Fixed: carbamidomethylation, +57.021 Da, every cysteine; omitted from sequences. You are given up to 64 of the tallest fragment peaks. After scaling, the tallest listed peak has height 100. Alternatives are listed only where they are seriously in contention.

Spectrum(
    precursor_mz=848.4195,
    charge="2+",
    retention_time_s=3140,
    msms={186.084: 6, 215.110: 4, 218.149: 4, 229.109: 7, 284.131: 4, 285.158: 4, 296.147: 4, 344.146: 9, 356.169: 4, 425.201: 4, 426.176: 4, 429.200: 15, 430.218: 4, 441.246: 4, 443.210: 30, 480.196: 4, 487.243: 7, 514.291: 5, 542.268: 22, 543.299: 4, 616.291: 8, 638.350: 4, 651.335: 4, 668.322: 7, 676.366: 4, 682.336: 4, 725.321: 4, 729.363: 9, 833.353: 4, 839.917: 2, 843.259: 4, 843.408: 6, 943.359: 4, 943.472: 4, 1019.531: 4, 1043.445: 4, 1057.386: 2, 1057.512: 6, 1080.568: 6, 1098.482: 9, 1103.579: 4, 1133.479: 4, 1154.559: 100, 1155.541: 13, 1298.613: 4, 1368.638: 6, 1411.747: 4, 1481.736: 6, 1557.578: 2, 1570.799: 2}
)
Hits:
1) VDVEVPDVNIEGPDAK - 30%
2) VDIDVPDVNIEGPDAK - 10%
3) something else - 60%
Different peptides fit this precursor.
Measured neutral mass: 1694.824 Da
Identified fragments (top candidate): 218.149 -> y2, 425.201 -> b4-H2O, 430.218 -> y4, 443.210 -> b4, 487.243 -> y5, 542.268 -> b5, 616.291 -> y6, 668.322 -> PDVNIE internal, 729.363 -> y7, 839.917 -> prec-NH3++, 843.408 -> y8, 1057.512 -> y10, 1080.568 -> b10, 1154.559 -> y11, 1481.736 -> y14

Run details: The protease used was trypsin.